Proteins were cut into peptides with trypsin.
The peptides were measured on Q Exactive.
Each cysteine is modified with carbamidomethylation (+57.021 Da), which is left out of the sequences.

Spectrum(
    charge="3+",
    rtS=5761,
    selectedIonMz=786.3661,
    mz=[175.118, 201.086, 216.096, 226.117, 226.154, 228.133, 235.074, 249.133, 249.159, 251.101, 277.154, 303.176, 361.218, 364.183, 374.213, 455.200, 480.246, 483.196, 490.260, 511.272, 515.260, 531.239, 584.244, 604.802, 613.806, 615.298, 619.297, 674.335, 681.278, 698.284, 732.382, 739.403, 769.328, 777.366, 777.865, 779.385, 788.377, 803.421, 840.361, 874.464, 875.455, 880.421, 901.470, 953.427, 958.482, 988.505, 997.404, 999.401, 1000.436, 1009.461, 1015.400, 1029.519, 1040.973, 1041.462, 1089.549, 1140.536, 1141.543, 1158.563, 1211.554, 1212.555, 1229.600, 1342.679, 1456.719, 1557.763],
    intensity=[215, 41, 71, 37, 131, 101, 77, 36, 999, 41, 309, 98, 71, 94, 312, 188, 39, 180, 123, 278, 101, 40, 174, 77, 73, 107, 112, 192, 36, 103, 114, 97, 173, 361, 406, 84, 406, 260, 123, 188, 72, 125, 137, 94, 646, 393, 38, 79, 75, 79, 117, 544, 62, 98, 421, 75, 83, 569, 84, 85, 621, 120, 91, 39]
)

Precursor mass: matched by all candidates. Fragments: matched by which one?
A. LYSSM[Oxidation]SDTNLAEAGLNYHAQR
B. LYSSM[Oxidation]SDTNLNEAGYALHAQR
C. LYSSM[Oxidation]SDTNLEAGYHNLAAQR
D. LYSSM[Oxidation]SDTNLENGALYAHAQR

A = LYSSM[Oxidation]SDTNLAEAGLNYHAQR. Matching b and y ions: 22 for A, 15 for B, 16 for C and 15 for D.

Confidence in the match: 99%
Matched peaks: 175.118 [y1] | 201.086 [int AE] | 216.096 [int TN] | 228.133 [int NL] | 235.074 [int SM[Oxidation]] | 249.159 [a2] | 251.101 [int YS] | 277.154 [b2] | 303.176 [y2] | 364.183 [b3] | 374.213 [y3] | 511.272 [y4] | 515.260 [y9^2] | 615.298 [y11^2] | 674.335 [y5] | 779.385 [y14^2] | 788.377 [y6] | 880.421 [y16^2] | 901.470 [y7] | 958.482 [y8] | 1015.400 [b9] | 1029.519 [y9] | 1040.973 [y19^2] | 1141.543 [y10-17] | 1158.563 [y10] | 1229.600 [y11] | 1342.679 [y12] | 1456.719 [y13] | 1557.763 [y14]